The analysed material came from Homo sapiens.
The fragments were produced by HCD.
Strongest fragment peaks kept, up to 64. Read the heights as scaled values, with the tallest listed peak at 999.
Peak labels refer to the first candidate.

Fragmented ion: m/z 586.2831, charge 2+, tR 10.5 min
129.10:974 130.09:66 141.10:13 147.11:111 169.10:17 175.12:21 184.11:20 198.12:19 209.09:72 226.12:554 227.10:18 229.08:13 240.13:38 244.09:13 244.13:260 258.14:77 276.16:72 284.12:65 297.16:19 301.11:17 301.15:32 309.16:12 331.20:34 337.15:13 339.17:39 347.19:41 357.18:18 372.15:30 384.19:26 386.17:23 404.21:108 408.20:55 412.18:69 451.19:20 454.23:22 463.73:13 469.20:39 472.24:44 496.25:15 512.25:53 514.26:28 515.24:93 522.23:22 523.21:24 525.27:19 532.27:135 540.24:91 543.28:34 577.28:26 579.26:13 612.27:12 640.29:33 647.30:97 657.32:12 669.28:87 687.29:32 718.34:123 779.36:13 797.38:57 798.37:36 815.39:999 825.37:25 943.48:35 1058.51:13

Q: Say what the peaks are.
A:
147.11 → y(1)
276.16 → y(2)
347.19 → y(3)
404.21 → y(4)
532.27 → y(5)
647.30 → y(6)
718.34 → y(7)
815.39 → y(8)
408.20 → y(8) 2+
943.48 → y(9)
472.24 → y(9) 2+
1058.51 → y(10)
229.08 → b(2)
357.18 → b(3)
454.23 → b(4)
525.27 → b(5)
640.29 → b(6)
825.37 → b(8)
129.10 → y(1)-H2O
130.09 → y(1)-NH3
258.14 → y(2)-H2O
514.26 → y(5)-H2O
515.24 → y(5)-NH3
797.38 → y(8)-H2O
798.37 → y(8)-NH3
463.73 → y(9)-NH3 2+
339.17 → b(3)-H2O
577.28 → parent-H2O 2+
141.10 → PA-CO internal
169.10 → PA internal
244.09 → DQ internal
244.13 → DK internal
284.12 → PAD internal
301.11 → DQG internal
372.15 → ADQG internal
386.17 → QGAE internal
412.18 → PADQ internal
469.20 → PADQG internal
540.24 → PADQGA internal

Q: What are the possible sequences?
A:
  [+42.0106]-ADKPADQGAEK, probability 99%

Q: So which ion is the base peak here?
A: That peak, m/z 815.39, is y(8): the last 8 residues (PADQGAEK), charge 1+.